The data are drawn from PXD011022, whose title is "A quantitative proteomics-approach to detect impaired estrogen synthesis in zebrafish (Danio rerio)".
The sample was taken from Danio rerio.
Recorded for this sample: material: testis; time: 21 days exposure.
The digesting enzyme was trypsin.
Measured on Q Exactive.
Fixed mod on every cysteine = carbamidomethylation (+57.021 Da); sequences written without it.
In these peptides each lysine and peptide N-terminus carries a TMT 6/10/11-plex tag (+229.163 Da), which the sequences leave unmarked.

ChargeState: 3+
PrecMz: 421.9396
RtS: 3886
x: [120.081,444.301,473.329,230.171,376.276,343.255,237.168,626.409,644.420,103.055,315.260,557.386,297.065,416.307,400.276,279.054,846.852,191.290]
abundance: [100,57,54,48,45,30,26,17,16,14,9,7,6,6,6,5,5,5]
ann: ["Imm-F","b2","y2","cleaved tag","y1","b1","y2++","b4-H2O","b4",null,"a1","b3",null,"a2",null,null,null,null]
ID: LTISFPK
Certainty: 99%
Mods: only the fixed ones; Calculated mass: 1262.8004 Da; Mass error: -2.7 ppm; Bond coverage: 6 of 6; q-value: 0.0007; From protein: Gastrotropin (fabp6, Q6IMW5); Species: Danio rerio; Residues whose order the peaks leave open: none